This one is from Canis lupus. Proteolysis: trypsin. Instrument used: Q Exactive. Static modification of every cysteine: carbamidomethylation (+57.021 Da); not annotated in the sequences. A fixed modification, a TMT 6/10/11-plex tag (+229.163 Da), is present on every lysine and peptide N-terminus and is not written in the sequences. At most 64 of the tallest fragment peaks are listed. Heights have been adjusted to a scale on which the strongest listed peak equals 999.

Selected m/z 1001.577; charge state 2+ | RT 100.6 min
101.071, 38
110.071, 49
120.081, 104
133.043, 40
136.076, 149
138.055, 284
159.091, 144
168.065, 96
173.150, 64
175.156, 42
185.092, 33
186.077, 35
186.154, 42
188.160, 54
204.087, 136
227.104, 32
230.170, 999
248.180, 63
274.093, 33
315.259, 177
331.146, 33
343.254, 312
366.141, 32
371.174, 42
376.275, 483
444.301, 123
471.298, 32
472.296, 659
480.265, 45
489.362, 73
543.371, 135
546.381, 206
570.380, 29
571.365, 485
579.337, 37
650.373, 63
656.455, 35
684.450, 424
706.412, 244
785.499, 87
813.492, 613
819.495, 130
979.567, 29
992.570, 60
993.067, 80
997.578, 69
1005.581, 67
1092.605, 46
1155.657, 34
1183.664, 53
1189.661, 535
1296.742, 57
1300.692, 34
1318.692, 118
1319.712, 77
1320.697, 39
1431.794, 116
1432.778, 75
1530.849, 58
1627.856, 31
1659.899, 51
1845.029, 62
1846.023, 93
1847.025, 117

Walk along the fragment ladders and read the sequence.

A neutral mass of 2001.139 Da follows from the precursor at m/z 1001.577 with charge 2+.

From a start of water plus a proton (19.018), the y ions read from the C-terminal end:
y1 376.275: +357.257 = K(+229.16)
y2 489.362: +113.087 = L/I
y3 546.381: +57.019 = G
y4 706.412: +160.031 = C(+57.02)
y5 819.495: +113.083 = L/I
y6 1005.581: +186.086 = W
y7 1092.605: +87.024 = S
y8 1189.661: +97.056 = P
y9 1318.692: +129.031 = E
y10 1431.794: +113.102 = L/I
y11 1530.849: +99.055 = V
y12 1659.899: +129.050 = E
Intact peptide (MH+) less the final y ion: 342.25 = L/I with the terminal +229.16

b series read N-terminus first; origin at a proton (1.007):
b1 343.254: +342.247 = L/I with the terminal +229.16
b2 472.296: +129.042 = E
b3 571.365: +99.069 = V
b4 684.450: +113.085 = L/I
b5 813.492: +129.042 = E
b7 997.578: +184.086 = a gap that may be P + S (this step gives no order)
b8 1183.664: +186.086 = W
b9 1296.742: +113.078 = L/I

Peptide matched to the spectrum: LEVLEPSWLCGLK, computed mass 2001.137 Da. The mass differences alone cannot distinguish L from I.

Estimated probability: 99%
Annotation: 230.170 -> tag ion, 472.296 -> b2, 813.492 -> b5, 1189.661 -> y8, 571.365 -> b3, 376.275 -> y1, 684.450 -> b4, 343.254 -> b1, 706.412 -> y4, 546.381 -> y3, 315.259 -> a1, 159.091 -> Imm-W, 543.371 -> a3, 819.495 -> y5, 444.301 -> a2, 1318.692 -> y9, 1431.794 -> y10, 785.499 -> a5, 993.067 -> parent-NH3²⁺, 489.362 -> y2, 997.578 -> b7, 1005.581 -> y6, 992.570 -> parent-H2O²⁺, 1530.849 -> y11, 1296.742 -> b9, 1183.664 -> b8, 1659.899 -> y12, 1092.605 -> y7, 371.174 -> PSW internal, 133.043 -> Imm-C(cam), 656.455 -> a4, 1155.657 -> a8, 1300.692 -> y9-H2O, 331.146 -> LCG internal, 185.092 -> PS internal, 227.104 -> EP internal, 979.567 -> b7-H2O